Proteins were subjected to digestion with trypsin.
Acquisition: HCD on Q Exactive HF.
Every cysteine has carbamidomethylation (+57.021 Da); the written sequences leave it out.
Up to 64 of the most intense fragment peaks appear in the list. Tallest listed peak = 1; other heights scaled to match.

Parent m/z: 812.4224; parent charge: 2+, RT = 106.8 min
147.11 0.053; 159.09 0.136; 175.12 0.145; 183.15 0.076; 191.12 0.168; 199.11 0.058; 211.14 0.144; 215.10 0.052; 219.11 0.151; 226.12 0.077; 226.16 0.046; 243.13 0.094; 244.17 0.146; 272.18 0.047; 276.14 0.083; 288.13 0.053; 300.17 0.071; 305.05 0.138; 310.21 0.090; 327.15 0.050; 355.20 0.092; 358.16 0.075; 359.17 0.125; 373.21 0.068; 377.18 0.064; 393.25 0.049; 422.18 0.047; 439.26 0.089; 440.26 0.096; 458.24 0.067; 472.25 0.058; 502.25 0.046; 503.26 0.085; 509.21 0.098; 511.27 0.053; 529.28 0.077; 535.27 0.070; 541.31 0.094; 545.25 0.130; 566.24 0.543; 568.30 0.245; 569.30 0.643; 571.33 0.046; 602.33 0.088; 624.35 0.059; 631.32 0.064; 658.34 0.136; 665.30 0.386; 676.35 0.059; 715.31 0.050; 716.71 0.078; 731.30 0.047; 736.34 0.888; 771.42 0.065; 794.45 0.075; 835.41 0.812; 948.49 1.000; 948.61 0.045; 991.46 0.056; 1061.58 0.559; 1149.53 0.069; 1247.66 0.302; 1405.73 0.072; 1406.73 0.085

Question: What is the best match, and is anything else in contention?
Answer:
1) FAGTWLLVAVGSSCR	very strong, 99%

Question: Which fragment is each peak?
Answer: 175.12: y1; 422.18: y3; 509.21: y4; 566.24: y5; 665.30: y6; 736.34: y7; 835.41: y8; 948.49: y9; 1061.58: y10; 1247.66: y11; 1405.73: y13; 219.11: b2; 276.14: b3; 377.18: b4; 676.35: b6; 359.17: b4-H2O; 545.25: b5-H2O; 658.34: b6-H2O; 771.42: b7-H2O; 191.12: a2; 272.18: int WL-CO; 288.13: int TW; 300.17: int WL; 458.24: int GTWL; 159.09: imm W; 1406.73: y13 iso1